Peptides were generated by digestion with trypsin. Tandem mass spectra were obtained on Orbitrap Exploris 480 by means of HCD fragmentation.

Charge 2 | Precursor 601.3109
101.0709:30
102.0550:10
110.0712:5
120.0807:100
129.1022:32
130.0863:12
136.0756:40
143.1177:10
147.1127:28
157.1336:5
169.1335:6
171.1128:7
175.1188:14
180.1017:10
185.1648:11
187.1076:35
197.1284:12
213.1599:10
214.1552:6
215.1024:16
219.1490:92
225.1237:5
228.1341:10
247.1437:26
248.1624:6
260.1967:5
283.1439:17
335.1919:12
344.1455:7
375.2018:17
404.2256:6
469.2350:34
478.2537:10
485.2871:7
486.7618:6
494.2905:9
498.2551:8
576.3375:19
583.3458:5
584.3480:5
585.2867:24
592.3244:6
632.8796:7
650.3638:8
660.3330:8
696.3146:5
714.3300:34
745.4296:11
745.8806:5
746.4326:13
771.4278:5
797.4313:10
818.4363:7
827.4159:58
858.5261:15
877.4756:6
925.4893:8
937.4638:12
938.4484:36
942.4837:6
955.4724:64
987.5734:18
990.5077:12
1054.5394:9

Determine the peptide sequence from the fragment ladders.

The precursor m/z of 601.3109 at charge 2+ translates to a neutral mass of 1200.607 Da.

y series from the C-terminal end, starting value H2O + H+ (19.018):
y1 147.1127: +128.0949 = K
y2 248.1624: +101.0497 = T
y3 335.1919: +87.0295 = S
y4 498.2551: +163.0632 = Y
y5 585.2867: +87.0316 = S
y6 714.3300: +129.0433 = E
y7 827.4159: +113.0859 = L/I
y8 955.4724: +128.0565 = Q
y9 1054.5394: +99.0670 = V
From the last y ion up to MH+: 147.08 = F

b-ion series, N-terminus onward, starting at 1.007 (a proton):
b2 247.1437: +246.1364 = maybe F + V; order not shown
b3 375.2018: +128.0581 = Q

The peptide assignment is FVQLESYSTK, for which the calculated mass is 1200.603 Da. The steps do not tell L from I, so the letters chosen there are not shown by the ladders.

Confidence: 0.99
Fragment ions:
- imm(Q), 101.0709
- imm(E), 102.0550
- imm(F), 120.0807
- y1-H2O, 129.1022
- y1-NH3, 130.0863
- imm(Y), 136.0756
- y1, 147.1127
- a2, 219.1490
- int. VQ, 228.1341
- b2, 247.1437
- y2, 248.1624
- y3, 335.1919
- b3, 375.2018
- y8-H2O^2, 469.2350
- y4, 498.2551
- y5, 585.2867
- y6-H2O, 696.3146
- y6, 714.3300
- y7, 827.4159
- y8-H2O, 937.4638
- y8-NH3, 938.4484
- y8, 955.4724
- y9, 1054.5394